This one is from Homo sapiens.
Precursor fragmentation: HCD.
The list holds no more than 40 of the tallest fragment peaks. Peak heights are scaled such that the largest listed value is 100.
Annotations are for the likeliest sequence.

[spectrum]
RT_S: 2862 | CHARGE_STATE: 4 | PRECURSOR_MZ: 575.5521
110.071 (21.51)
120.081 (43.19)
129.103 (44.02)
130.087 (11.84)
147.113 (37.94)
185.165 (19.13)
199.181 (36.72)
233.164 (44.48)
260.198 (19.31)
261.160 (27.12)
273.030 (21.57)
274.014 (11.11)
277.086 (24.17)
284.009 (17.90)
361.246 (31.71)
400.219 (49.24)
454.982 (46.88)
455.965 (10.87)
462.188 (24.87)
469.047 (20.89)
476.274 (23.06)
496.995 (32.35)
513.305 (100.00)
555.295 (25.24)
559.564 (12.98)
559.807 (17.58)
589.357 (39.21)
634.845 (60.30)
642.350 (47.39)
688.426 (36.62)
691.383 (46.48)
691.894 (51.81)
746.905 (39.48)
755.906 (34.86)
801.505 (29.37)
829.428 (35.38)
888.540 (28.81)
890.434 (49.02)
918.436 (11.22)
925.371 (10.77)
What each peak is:
147.113  y1 +K
260.198  y2 +L
361.246  y3 +T
476.274  y4 +D
589.357  y5 +I
688.426  y6 +V
801.505  y7 +L
888.540  y8 +S
634.845  y11 2+ +NEH
691.383  y12 2+ +L
755.906  y13 2+ +E
829.428  y14 2+ +M[+15.9949]
400.219  b4
513.305  b5 +L
642.350  b6 +E
918.436  b8 +M[+15.9949]E
129.103  y1-H2O
130.087  y1-NH3
746.905  y13-H2O 2+
890.434  a8
277.086  EM[+15.9949] internal
110.071  imm. H
Interpretation: KAAELEM[+15.9949]ELNEHSLVIDTLK (confident, 99%)
PTMs: oxidation on M7
Formula: C99H167N25O35S
Theoretical neutral mass: 2298.1777 Da
Matched intensity: 63%
Cleavages seen: 14 of 19
Protein match: Prefoldin subunit 2 (PFDN2, Q9UHV9)
Location: 43-62
Observed mass: 2298.179 Da
Order not shown by the fragments: K1-E4, N10-H12